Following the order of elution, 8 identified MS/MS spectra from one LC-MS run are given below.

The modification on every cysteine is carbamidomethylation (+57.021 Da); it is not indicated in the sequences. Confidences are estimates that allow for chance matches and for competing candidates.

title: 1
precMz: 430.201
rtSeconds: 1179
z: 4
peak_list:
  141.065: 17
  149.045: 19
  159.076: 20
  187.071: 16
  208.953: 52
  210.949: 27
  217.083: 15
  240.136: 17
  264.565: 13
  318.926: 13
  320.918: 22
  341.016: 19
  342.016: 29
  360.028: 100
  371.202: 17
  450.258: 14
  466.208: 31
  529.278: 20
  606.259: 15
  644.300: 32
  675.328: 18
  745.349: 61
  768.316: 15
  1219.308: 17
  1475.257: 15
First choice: LKDETEAGETDSAHSK - very likely, 90%
Matched peaks:
mz,ion
745.349,y7
644.300,y6
466.208,y9²⁺
529.278,y5
371.202,y3

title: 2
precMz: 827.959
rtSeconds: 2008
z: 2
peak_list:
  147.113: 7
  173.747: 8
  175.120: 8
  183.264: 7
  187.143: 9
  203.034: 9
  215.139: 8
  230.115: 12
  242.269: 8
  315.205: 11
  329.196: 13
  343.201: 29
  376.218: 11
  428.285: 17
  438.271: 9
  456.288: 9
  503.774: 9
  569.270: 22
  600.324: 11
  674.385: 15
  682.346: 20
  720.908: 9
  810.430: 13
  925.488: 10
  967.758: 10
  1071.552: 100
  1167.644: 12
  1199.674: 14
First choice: LTAGLKPGQDANLTQK - very likely, 90%
Matched peaks:
mz,ion
1071.552,y10
343.201,b4
428.285,a5
674.385,y6
230.115,internal TQ
315.205,a4
376.218,y3
600.324,y11²⁺
720.908,y14²⁺
438.271,b5-H2O
187.143,a2
456.288,b5
215.139,b2
147.113,y1

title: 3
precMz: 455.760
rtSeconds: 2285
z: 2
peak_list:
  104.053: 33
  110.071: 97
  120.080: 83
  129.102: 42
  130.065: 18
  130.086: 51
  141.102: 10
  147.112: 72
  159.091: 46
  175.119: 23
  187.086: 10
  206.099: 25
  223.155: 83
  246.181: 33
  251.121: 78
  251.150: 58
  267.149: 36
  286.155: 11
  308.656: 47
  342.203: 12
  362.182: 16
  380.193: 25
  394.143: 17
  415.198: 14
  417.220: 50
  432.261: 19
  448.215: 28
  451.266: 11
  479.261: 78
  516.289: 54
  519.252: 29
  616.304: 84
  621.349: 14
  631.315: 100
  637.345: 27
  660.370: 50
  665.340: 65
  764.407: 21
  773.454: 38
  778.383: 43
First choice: HIEVWVK - near certain, 99%
Matched peaks:
mz,ion
110.071,H immonium
223.155,a2
479.261,b4
147.112,y1
665.340,b5
251.150,b2
130.086,y1-NH3
660.370,y5
159.091,W immonium
129.102,y1-H2O
773.454,y6
246.181,y2
637.345,a5
380.193,b3
764.407,b6
432.261,y3
362.182,b3-H2O
415.198,internal EVW
342.203,internal IEV
451.266,a4
286.155,internal VW
Probable co-eluting peptide: MFDVGGQR (2+), giving y1 175.119, b3 394.143, y4 417.220, y5 516.289, y6 631.315, y7 778.383

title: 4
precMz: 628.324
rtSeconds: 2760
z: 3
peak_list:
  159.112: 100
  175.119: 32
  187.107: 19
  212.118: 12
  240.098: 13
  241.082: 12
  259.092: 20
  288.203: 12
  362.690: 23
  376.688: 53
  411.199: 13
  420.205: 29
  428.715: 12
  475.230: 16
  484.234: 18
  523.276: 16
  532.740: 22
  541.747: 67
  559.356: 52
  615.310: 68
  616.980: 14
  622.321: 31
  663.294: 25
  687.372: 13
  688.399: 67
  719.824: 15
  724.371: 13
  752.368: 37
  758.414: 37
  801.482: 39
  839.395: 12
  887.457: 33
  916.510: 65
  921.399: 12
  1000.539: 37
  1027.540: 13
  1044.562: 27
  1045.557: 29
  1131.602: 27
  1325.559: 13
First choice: LRDTEHSQDLESALIR - near certain, 99%
Matched peaks:
mz,ion
615.310,b5
688.399,y6
541.747,b9²⁺
916.510,y8
376.688,b6²⁺
559.356,y5
801.482,y7
752.368,b6
175.119,y1
622.321,precursor-H2O³⁺
1045.557,y9+i
420.205,b7²⁺
1131.602,y10
1044.562,y9
532.740,b9-H2O²⁺
484.234,b8²⁺
475.230,b8-H2O²⁺
724.371,a6
411.199,b7-H2O²⁺
1027.540,y9-NH3
839.395,b7
288.203,y2

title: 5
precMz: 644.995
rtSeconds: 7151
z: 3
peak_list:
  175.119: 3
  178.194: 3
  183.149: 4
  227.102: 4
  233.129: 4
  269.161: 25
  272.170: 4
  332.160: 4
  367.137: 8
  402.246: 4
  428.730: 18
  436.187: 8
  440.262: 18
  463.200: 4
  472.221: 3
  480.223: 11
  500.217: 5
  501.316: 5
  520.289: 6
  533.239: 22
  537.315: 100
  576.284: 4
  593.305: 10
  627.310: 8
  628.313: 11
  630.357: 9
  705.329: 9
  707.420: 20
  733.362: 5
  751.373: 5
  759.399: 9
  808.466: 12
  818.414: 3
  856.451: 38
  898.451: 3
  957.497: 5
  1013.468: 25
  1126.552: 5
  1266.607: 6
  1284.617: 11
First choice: SAPYAMLELTPEEVVQR - very likely, 90%
Matched peaks:
mz,ion
856.451,y7
428.730,y7²⁺
705.329,internal PYAMLE
630.357,y5
759.399,y6
957.497,y8
501.316,y4
402.246,y3
332.160,internal APY
463.200,internal PYAM
576.284,internal PYAML
175.119,y1
472.221,b5-H2O
Probable co-eluting peptide: DNHLLGTFDLTGIPPAPR (3+), giving y2 272.170, b3 367.137, y4 440.262, b4 480.223, y5 537.315, b5 593.305, y7 707.420, b7 751.373, y8 808.466, b9 1013.468, b10 1126.552, b12 1284.617

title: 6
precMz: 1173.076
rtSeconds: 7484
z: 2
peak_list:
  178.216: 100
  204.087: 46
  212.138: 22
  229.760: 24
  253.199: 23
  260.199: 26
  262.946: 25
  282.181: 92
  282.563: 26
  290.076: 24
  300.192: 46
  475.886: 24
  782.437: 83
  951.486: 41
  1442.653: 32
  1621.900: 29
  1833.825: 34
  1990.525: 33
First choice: LSVLVDEFCSEFHPNPDVLK - very likely, 90%
Matched peaks:
mz,ion
282.181,b3-H2O
782.437,y7
300.192,b3
1833.825,y15
1442.653,y12
260.199,y2

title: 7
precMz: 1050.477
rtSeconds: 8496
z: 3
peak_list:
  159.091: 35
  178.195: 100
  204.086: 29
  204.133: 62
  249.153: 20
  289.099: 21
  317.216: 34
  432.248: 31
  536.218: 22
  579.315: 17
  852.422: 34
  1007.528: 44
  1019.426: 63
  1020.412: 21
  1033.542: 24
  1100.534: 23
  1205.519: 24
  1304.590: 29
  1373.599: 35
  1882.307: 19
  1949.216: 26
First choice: IPDTGEYQDWVSICQQETFCLFDIGK - very likely, 90%
Matched peaks:
mz,ion
1019.426,b9
204.133,y2
159.091,W immonium
1373.599,b12-H2O
317.216,y3
852.422,y7
432.248,y4
1304.590,b11
1205.519,b10
1100.534,y9
536.218,internal CLFD
579.315,y5

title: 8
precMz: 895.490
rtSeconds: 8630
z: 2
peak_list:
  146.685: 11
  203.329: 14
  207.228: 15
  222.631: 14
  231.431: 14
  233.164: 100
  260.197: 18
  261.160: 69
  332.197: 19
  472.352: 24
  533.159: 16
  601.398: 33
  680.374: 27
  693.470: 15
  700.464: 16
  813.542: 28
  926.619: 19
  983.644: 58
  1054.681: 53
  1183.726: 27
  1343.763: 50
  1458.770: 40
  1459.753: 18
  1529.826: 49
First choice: IFADCEAGLLVELVLK - near certain, 99%
Matched peaks:
mz,ion
233.164,a2
261.160,b2
983.644,y9
1054.681,y10
1343.763,y12
1529.826,y14
1458.770,y13
601.398,y5
813.542,y7
1183.726,y11
472.352,y4
926.619,y8
332.197,b3
260.197,y2
700.464,y6

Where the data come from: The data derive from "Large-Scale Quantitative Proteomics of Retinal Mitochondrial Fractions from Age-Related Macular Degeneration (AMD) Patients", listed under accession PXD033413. Sample from Homo sapiens. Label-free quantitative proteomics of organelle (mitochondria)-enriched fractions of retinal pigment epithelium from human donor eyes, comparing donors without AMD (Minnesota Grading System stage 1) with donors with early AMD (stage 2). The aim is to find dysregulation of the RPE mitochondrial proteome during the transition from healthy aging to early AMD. Sample details: material: retinal pigment epithelium, organelle-enriched fraction; clinical group: early AMD (Minnesota Grading System stage 2). Proteolysis: trypsin. Instrument of acquisition: Orbitrap Fusion Lumos.